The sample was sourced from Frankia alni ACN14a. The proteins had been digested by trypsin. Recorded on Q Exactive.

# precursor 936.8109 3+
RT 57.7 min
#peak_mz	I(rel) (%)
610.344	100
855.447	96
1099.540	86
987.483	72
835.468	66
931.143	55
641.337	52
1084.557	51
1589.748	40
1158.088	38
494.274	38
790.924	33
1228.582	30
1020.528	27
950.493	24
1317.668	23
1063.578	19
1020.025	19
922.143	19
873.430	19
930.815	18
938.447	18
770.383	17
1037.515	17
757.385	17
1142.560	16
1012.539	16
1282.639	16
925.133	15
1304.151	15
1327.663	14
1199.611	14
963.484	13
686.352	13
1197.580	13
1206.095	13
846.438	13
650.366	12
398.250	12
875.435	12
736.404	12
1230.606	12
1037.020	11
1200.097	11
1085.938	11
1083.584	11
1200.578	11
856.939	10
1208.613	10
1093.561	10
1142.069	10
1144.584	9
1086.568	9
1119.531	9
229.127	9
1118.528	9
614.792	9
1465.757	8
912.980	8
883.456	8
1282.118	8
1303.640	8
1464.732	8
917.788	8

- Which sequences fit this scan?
  LAGRQDELTDEVFDRIDVLETFAR
Certainty: confident
Other candidates: -

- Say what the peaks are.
  229.127: y2-NH3
398.250: b4
494.274: y4
610.344: y10 2+
614.792: b11 2+
641.337: b6
736.404: y6
770.383: b7
790.924: y13 2+
835.468: y7
846.438: y14-H2O 2+
855.447: y14 2+
873.430: b15 2+
875.435: y22 3+
883.456: b8
930.815: p-H2O 3+
931.143: p-NH3 3+
950.493: y8
963.484: y16 2+
987.483: b17 2+
1020.025: y17 2+
1020.528: y17 2+ iso1
1037.020: b18 2+
1037.515: b18 2+ iso1
1063.578: y9
1084.557: y18 2+
1093.561: b19 2+
1099.540: b10
1142.069: y19 2+
1158.088: b20 2+
1197.580: y20-NH3 2+
1199.611: b21-H2O 2+
1200.097: b21-NH3 2+
1206.095: y20 2+
1208.613: b21 2+
1228.582: b11
1282.118: b22 2+
1303.640: y22-H2O 2+
1304.151: y22-NH3 2+
1317.668: b23 2+
1327.663: b12
1464.732: y12-NH3
1589.748: b14
Probable co-eluting peptide: AFAHTAAYDVAVSSWFAGVVAPDEVAR (3+), giving y6 686.352, y7 757.385, y10 1012.539, y11 1083.584, b11 1118.528